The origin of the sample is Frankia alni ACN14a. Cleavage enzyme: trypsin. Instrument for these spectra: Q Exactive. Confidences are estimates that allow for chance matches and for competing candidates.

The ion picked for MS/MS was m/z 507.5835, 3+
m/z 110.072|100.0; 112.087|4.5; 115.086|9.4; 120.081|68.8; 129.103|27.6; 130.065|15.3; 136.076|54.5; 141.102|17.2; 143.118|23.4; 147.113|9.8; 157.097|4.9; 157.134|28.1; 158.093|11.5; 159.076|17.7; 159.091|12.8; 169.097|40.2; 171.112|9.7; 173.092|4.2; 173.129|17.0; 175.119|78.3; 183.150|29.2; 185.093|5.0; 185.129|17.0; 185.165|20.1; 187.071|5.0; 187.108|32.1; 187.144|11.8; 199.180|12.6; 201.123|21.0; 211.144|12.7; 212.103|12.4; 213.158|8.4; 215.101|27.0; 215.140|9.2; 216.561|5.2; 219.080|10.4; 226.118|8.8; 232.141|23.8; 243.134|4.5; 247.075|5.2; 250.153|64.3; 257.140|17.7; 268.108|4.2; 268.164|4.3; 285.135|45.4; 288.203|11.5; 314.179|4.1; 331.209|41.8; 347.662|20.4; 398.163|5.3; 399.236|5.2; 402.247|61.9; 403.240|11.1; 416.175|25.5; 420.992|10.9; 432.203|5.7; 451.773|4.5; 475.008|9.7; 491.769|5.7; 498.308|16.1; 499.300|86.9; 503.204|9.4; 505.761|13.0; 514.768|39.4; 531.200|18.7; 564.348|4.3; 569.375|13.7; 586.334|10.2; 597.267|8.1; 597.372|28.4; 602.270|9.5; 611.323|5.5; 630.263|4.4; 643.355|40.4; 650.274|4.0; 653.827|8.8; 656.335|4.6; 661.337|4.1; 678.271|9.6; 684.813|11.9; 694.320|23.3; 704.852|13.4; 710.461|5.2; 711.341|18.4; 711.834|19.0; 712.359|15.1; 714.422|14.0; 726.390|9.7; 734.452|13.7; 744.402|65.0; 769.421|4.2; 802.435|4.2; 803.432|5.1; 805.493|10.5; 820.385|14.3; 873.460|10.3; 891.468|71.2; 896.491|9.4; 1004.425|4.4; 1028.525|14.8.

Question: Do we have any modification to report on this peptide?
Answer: None.

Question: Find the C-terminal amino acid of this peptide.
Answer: Arginine, written R.

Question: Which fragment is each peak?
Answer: 175.119 = y1 | 232.141 = y2 | 331.209 = y3 | 402.247 = y4 | 499.300 = y5 | 250.153 = y5^2 | 586.334 = y6 | 643.355 = y7 | 744.402 = y8 | 891.468 = y9 | 1028.525 = y10 | 514.768 = y10^2 | 653.827 = y12^2 | 711.341 = y13^2 | 215.101 = b2 | 630.263 = b5 | 158.093 = y1-NH3 | 314.179 = y3-NH3 | 726.390 = y8-H2O | 873.460 = y9-H2O | 505.761 = y10-H2O^2 | 1004.425 = b9-H2O | 187.108 = a2 | 129.103 = int(VG-CO) | 141.102 = int(PA-CO) | 143.118 = int(AV-CO) | 157.097 = int(VG) | 159.076 = int(TG) | 169.097 = int(PA) | 171.112 = int(AV) | 185.093 = int(SP) | 219.080 = int(DM-CO) | 247.075 = int(DM) | 257.140 = int(FH-CO) | 268.164 = int(PAV) | 285.135 = int(FH) | 416.175 = int(MFH) | 432.203 = int(FHF) | 531.200 = int(DMFH) | 110.072 = imm H | 112.087 = imm R-NH3 | 120.081 = imm F

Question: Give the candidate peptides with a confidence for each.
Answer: {"VDMFHFTGSPAVGR": "99%"}